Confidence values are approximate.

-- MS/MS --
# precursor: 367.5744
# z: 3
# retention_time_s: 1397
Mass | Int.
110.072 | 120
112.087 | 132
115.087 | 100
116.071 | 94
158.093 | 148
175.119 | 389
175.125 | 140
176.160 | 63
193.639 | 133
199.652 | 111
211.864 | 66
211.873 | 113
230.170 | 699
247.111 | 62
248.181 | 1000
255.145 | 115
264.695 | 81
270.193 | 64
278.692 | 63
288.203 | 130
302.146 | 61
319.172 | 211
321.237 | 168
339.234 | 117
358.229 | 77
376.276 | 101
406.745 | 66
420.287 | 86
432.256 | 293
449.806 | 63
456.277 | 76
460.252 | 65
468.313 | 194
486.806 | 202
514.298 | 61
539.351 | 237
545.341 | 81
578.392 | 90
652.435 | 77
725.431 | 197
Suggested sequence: (tmt)-RVAILGSR, confident
Calculated mass: 1099.7029 Da | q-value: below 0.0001 | Source protein: DNA recombination-mediator protein A (Synpcc7942_0864, Q31PX5) | Protein's organism: Synechococcus elongatus | Observed mass: 1099.701 Da | Order taken from the database: V2-A3
Matched peaks: 175.119 y1; 319.172 y3; 432.256 y4; 545.341 y5; 358.229 y7^2+; 193.639 b1^2+; 278.692 b3^2+; 420.287 b6^2+; 158.093 y1-NH3; 302.146 y3-NH3; 468.313 b2-NH3; 539.351 b3-NH3; 652.435 b4-NH3; 112.087 imm(R-NH3); 230.170 cleaved tag

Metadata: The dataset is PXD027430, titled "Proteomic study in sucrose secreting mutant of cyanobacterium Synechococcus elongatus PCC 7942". The sample analysed here came from Synechococcus elongatus PCC 7942 = FACHB-805. Recorded for this sample: strain: PCC 7942. The enzyme used for digestion was trypsin. Measurements were performed with Q Exactive HF as the instrument.